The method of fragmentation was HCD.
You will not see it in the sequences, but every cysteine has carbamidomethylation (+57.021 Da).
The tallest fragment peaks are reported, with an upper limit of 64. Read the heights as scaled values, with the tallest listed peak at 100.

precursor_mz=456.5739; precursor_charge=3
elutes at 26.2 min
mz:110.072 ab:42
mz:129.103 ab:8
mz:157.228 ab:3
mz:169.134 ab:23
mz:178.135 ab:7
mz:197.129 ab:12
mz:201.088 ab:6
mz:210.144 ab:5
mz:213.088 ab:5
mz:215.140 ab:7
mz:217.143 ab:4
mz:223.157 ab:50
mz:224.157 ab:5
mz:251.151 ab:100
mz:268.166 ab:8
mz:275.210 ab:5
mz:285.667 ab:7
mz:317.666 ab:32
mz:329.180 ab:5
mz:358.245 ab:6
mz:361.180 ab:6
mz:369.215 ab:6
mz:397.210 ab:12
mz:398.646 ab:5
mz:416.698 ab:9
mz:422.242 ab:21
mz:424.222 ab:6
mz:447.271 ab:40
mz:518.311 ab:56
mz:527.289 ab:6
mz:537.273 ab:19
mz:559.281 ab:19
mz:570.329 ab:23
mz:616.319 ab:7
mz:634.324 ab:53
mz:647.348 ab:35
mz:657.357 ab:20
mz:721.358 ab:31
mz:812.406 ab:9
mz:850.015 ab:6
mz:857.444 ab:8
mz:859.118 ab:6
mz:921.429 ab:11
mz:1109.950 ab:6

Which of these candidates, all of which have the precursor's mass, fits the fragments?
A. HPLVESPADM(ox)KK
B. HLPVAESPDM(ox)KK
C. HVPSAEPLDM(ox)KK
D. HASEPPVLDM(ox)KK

Answer: B

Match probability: 99%
Interpreted peaks:
m/z 251.151: b2
m/z 518.311: b5
m/z 634.324: y5
m/z 223.157: a2
m/z 110.072: Imm-H
m/z 447.271: b4
m/z 647.348: b6
m/z 317.666: y5++
m/z 721.358: y6
m/z 570.329: y5-CH4SO
m/z 169.134: int(PV-CO)
m/z 422.242: y3
m/z 657.357: y6-CH4SO
m/z 559.281: y10++
m/z 537.273: y4
m/z 397.210: int(PVAE)
m/z 197.129: int(PV)
m/z 921.429: y8
m/z 416.698: y7-H2O++
m/z 129.103: y1-H2O
m/z 268.166: int(PVA)
m/z 285.667: y5-CH4SO++
m/z 616.319: y5-H2O
m/z 361.180: y6++
m/z 201.088: int(AE)
m/z 358.245: y3-CH4SO
m/z 213.088: int(PD)
m/z 329.180: y6-CH4SO++
m/z 275.210: y2